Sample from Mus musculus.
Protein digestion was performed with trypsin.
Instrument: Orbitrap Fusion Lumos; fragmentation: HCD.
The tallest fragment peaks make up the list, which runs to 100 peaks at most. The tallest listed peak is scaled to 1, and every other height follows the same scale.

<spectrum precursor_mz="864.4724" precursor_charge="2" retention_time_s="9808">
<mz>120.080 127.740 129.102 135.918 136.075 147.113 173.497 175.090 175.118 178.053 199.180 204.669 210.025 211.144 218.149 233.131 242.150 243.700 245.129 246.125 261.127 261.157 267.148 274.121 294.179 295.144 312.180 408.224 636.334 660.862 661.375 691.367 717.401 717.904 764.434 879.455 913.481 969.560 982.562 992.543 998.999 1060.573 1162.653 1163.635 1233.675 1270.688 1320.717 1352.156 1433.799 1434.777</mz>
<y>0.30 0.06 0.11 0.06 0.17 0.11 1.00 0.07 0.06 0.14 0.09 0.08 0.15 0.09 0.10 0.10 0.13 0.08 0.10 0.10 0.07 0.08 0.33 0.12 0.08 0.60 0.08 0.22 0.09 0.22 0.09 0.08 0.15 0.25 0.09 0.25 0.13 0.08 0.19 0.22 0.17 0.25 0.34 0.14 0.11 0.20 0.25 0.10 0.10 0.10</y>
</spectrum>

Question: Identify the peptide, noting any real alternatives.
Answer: {"FFLSAGLIDKIDNFK": "99%"}

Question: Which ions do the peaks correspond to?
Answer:
F immonium 120.080
y1-H2O 129.102
y1 147.113
int(AGL) 242.150
int(FL) 261.157
a2 267.148
y2 294.179
b2 295.144
b3 408.224
y5 636.334
b12^2 660.862
y13^2 717.401
y13^2 M+1 717.904
y6 764.434
y7 879.455
y8 992.543
y10 1162.653
y11 1233.675
b12 1320.717
y13 1433.799
b13 1434.777

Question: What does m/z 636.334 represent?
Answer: m/z 636.334: y5, the last 5 residues (IDNFK), charge 1+.

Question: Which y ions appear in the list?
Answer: y1, y2, y5, y6, y7, y8, y10, y11 and y13.